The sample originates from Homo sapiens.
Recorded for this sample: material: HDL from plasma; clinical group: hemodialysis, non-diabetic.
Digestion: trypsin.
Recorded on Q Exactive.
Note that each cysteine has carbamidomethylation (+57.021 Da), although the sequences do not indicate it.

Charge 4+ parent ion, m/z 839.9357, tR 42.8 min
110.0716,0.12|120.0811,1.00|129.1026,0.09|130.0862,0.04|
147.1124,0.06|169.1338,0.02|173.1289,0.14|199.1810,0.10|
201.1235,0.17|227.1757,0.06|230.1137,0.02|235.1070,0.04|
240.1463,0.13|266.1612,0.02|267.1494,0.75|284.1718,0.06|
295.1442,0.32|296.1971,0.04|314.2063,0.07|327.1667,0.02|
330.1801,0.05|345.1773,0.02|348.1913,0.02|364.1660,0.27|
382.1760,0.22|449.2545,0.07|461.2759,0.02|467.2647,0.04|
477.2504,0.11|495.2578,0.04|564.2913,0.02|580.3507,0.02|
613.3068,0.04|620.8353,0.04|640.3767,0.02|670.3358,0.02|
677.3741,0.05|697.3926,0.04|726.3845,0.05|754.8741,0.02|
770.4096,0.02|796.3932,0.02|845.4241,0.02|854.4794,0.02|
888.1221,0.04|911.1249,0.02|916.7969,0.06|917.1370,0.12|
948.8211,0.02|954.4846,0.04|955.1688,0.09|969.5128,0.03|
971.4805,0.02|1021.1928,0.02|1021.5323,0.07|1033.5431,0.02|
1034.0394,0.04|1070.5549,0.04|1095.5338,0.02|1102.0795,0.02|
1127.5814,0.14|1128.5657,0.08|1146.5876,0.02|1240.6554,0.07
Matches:
- FFSLLSGSLNSHGLELNADILGTDKINSGAHK as its M+1 isotope [35%]
- FFSLLSGSLN(+0.98)SHGLELNADILGTDKINSGAHK [35%]
- FFSLLSGSLNSHGLELN(+0.98)ADILGTDKINSGAHK [15%]
From protein: Apolipoprotein B-100 (APOB, P04114)
Observed mass: 3355.714 Da (M+1 peak)
Labelled peaks (best match): 110.0716: imm(H); 120.0811: imm(F); 129.1026: y1-H2O; 130.0862: y1-NH3; 147.1124: y1; 173.1289: int SL-CO; 199.1810: int LL-CO; 201.1235: int SL; 227.1757: int LL; 235.1070: int FS; 266.1612: y2-H2O; 267.1494: a2; 284.1718: y2; 295.1442: b2; 296.1971: int SLL-H2O; 314.2063: int SLL; 327.1667: int TDK-H2O; 330.1801: int FSL-H2O; 345.1773: int TDK; 348.1913: int FSL; 364.1660: b3-H2O; 382.1760: b3; 461.2759: int FSLL; 467.2647: a4; 477.2504: b4-H2O; 495.2578: b4; 564.2913: y11^2; 613.3068: y6; 620.8353: y12^2; 677.3741: y13^2; 726.3845: y7; 770.4096: y15^2; 854.4794: y8; 916.7969: y27^3; 917.1370: y27^3 iso1; 954.4846: y28^3; 969.5128: y9; 1021.1928: y30^3; 1021.5323: y30^3 iso1; 1033.5431: y20^2; 1034.0394: y20^2 iso1; 1070.5549: y10; 1102.0795: y21^2; 1127.5814: y11; 1240.6554: y12